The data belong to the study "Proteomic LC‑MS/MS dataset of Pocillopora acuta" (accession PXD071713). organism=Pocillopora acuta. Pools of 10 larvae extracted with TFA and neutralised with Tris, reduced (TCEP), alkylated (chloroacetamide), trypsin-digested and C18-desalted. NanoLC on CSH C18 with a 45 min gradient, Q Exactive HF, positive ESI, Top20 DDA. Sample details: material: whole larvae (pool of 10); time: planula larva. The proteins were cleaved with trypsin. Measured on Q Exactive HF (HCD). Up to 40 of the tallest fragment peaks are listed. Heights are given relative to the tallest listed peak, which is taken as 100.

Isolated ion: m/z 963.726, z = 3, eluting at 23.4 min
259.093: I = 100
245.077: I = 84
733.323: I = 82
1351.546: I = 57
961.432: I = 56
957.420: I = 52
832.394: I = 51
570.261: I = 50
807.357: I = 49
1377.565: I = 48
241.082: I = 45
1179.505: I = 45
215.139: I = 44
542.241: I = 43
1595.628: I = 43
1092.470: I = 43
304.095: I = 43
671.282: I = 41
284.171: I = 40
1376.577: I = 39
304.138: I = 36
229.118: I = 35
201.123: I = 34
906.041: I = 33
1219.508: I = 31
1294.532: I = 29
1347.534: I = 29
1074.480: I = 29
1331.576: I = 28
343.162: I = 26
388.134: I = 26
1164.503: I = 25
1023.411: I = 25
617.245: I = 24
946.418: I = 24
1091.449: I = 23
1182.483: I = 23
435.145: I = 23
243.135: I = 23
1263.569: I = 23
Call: SSPAC(cam)NVEGQTYDEGDSMEVYNGDHK, 90%
Matched intensity: 38% | Bonds covered: 11 of 25 | Stretches of unproven order: S1-A4, C5-Y12, D13-E14, N22-D24, H25-K26
Fragment ions: 284.171 [y2], 570.261 [y5], 733.323 [y6], 832.394 [y7], 961.432 [y8], 1092.470 [y9], 1179.505 [y10], 1351.546 [y12], 343.162 [b4], 1294.532 [b12], 1595.628 [b15], 542.241 [int PAC(cam)NV], 671.282 [int PAC(cam)NVE]